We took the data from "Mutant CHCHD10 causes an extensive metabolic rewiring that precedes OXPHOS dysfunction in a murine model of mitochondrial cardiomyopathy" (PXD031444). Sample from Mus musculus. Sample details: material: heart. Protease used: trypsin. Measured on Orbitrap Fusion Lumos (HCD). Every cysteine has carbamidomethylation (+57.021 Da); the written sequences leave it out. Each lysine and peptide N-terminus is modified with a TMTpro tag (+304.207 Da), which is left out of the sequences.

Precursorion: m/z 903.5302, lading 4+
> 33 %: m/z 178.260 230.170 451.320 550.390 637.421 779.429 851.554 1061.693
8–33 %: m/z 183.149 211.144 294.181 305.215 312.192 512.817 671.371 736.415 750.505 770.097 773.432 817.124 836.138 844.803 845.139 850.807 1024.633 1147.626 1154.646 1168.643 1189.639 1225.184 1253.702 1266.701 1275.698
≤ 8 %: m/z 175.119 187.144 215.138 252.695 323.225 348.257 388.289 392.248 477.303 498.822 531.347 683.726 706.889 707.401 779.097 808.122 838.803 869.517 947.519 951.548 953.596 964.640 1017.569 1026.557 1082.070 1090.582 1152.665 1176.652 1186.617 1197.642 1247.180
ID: SKEAW(ox)DAGKFASEITPITISVK, probability 0.75
Observed mass: 3610.092 Da
What each peak is:
m/z 637.421: y3
m/z 451.320: y1
m/z 779.429: b13^3
m/z 550.390: y2
m/z 851.554: y5
m/z 1061.693: y7
m/z 850.807: b15^3
m/z 750.505: y4
m/z 671.371: b6^2
m/z 512.817: b4^2
m/z 817.124: b14^3
m/z 312.192: int ITP
m/z 183.149: int PI-28
m/z 1024.633: b4
m/z 305.215: whole tag
m/z 294.181: int ITP-18
m/z 1168.643: b13^2
m/z 1275.698: b15^2
m/z 211.144: int PI
m/z 1266.701: b15-18^2
m/z 1225.184: b14^2
m/z 736.415: b12^3
m/z 951.548: b9^2
m/z 187.144: int IT-28
m/z 707.401: b11^3
m/z 964.640: y6
m/z 215.138: int IT
m/z 706.889: b7^2
m/z 683.726: b10^3
m/z 392.248: b1
m/z 953.596: b3
m/z 477.303: b3^2
m/z 531.347: y7^2